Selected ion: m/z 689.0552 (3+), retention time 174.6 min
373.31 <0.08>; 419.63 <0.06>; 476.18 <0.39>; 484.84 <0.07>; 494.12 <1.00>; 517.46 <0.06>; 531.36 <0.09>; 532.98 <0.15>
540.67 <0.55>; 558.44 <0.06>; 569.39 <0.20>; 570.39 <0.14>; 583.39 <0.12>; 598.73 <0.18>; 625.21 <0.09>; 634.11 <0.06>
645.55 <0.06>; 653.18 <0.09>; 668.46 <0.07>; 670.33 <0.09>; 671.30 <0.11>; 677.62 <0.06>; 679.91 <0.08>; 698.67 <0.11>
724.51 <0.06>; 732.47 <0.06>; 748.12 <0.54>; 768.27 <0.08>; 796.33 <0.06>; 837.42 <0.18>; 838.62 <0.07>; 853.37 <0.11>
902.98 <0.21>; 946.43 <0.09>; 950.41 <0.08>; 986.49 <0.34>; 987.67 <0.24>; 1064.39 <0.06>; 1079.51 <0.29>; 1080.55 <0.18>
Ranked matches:
1. [TMT6plex]-LSFFLLEPGAETGLVSR [90%]
Modified residues: a TMT 6/10/11-plex tag on the N-terminus
Chemical formula: C93[13C]4H154N21[15N]O27
Monoisotopic mass: 2064.1458 Da
Precursor mass error: -1.0 ppm
Share of listed intensity explained: 50%
Species: Mus musculus
Annotated peaks: 531.36 = y5+, 986.49 = y10+, 494.12 = y10++, 558.44 = y11++, 671.30 = y13++, 724.51 = b4+, 837.42 = b5+, 950.41 = b6+, 1079.51 = b7+, 653.18 = b10++, 768.27 = b12++, 796.33 = b13++, 902.98 = b15++, 946.43 = b16++, 484.84 = y10-H2O++, 838.62 = b5+ isotope, 987.67 = y10+ isotope, 1080.55 = b7+ isotope

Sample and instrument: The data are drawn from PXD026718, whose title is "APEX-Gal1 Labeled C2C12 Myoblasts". The origin of the sample is Mus musculus. Sample conditions: strain: C2C12; material: myoblast cells; treatment: APEX-galectin-1 proximity labeling; extract: streptavidin enrichment of biotinylated proteins. Proteolysis: trypsin. Measured on Orbitrap Fusion (CID). The fragment scans are low resolution (about ±0.5 m/z).